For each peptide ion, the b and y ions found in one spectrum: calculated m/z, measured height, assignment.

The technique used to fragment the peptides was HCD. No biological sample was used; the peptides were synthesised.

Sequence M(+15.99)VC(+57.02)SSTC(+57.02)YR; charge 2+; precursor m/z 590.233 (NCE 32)
"175.12","50"(y1) "247.11","180"(b2) "338.18","40"(y2) "407.14","110"(b3) "467.18","50"(y7^2)
"498.21","50"(y3) "599.26","120"(y4) "686.29","200"(y5) "773.32","450"(y6) "933.36","1000"(y7)
"1032.42","120"(y8)

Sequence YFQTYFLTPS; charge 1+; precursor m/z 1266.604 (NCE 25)
"203.10","195"(y2) "304.15","110"(y3) "311.14","183"(b2) "439.20","342"(b3) "540.25","537"(b4)
"564.30","73"(y5) "703.31","488"(b5) "727.37","85"(y6) "828.41","24"(y7) "850.38","646"(b6)
"956.47","12"(y8) "963.46","585"(b7) "1064.51","1000"(b8) "1161.56","49"(b9)

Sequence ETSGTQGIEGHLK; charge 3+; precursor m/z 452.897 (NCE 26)
"147.11","174"(y1) "231.10","87"(b2) "260.20","130"(y2) "348.71","87"(y6^2) "377.22","217"(y7^2)
"397.26","43"(y3) "441.25","261"(y8^2) "454.28","435"(y4) "491.77","261"(y9^2) "520.28","478"(y10^2)
"563.80","652"(y11^2) "583.32","1000"(y5) "614.32","87"(y12^2) "661.28","87"(b7) "696.40","130"(y6)
"753.43","783"(y7) "881.48","87"(y8)

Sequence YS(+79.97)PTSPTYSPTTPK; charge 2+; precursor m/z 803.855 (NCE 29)
"147.11","30"(y1) "244.17","270"(y2) "331.07","110"(b2) "496.26","110"(y9^2) "539.77","100"(y10^2)
"543.31","150"(y5) "630.35","260"(y6) "638.82","370"(y12^2) "793.41","60"(y7) "894.46","50"(y8)
"991.51","1000"(y9) "1078.54","350"(y10) "1179.59","170"(y11) "1276.64","110"(y12)

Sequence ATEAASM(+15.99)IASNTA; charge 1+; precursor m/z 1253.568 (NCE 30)
"302.13","312"(b3) "373.17","462"(b4) "444.21","475"(b5) "531.24","387"(b6) "678.28","1000"(b7)
"791.36","725"(b8) "862.40","275"(b9)

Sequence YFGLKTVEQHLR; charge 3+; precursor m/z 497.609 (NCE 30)
"175.12","100"(y1) "213.13","30"(y3^2) "277.16","20"(y4^2) "288.20","110"(y2) "311.14","130"(b2)
"341.69","10"(y5^2) "368.16","90"(b3) "391.22","30"(y6^2) "425.26","170"(y3) "441.74","50"(y7^2)
"505.79","380"(y8^2) "553.32","200"(y4) "562.33","90"(y9^2) "590.84","1000"(y10^2) "664.38","720"(y11^2)
"682.36","260"(y5) "710.39","20"(b6) "781.43","220"(y6) "882.48","460"(y7) "938.50","30"(b8)
"1010.57","60"(y8)

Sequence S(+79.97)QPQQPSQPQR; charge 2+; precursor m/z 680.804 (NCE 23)
"175.12","30"(y1) "296.06","40"(b2) "303.18","10"(y2) "400.23","200"(y3) "521.18","30"(b4)
"528.29","20"(y4) "533.28","1000"(y9^2) "597.30","10"(y10^2) "649.23","210"(b5) "712.37","570"(y6)
"840.43","100"(y7) "961.38","50"(b8) "968.49","70"(y8) "1065.54","110"(y9) "1186.49","10"(b10)

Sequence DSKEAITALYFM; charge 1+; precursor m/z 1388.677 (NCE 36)
"150.06","20"(y1) "203.07","20"(b2) "297.13","70"(y2) "331.16","170"(b3) "460.20","550"(b4)
"531.24","1000"(b5) "573.27","100"(y4) "644.33","700"(b6) "745.36","210"(y6) "816.41","540"(b8)
"858.44","40"(y7) "929.48","320"(y8) "1092.56","120"(b10) "1239.63","40"(b11)

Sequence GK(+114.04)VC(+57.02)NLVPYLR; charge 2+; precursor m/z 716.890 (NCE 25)
"175.12","60"(y1) "288.20","20"(y2) "300.17","140"(b2) "399.24","150"(b3) "451.27","10"(y3)
"548.32","1000"(y4) "559.27","50"(b4) "647.39","170"(y5) "673.31","30"(b5) "688.38","70"(y10^2)
"760.47","80"(y6) "786.39","110"(b6) "874.51","120"(y7) "885.46","610"(b7) "982.51","10"(b8)
"1034.55","340"(y8) "1133.61","290"(y9) "1145.58","20"(b9) "1258.66","40"(b10)

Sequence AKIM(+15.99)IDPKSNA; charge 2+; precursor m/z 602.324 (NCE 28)
"200.14","320"(b2) "204.10","80"(y2) "291.13","90"(y3) "313.22","140"(b3) "419.22","30"(y4)
"457.26","10"(b8^2) "460.26","80"(b4) "500.78","60"(b9^2) "502.76","110"(y9^2) "516.28","1000"(y5)
"557.80","70"(b10^2) "566.81","180"(y10^2) "573.34","120"(b5) "631.30","110"(y6) "688.37","660"(b6)
"744.39","110"(y7) "891.42","140"(y8) "913.52","80"(b8) "1000.55","20"(b9) "1004.51","130"(y9)

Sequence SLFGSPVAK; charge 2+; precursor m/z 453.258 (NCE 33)
"147.11","70"(y1) "201.12","510"(b2) "218.15","320"(y2) "317.22","40"(y3) "353.20","70"(y7^2)
"414.27","710"(y4) "501.30","190"(y5) "558.32","670"(y6) "705.39","1000"(y7)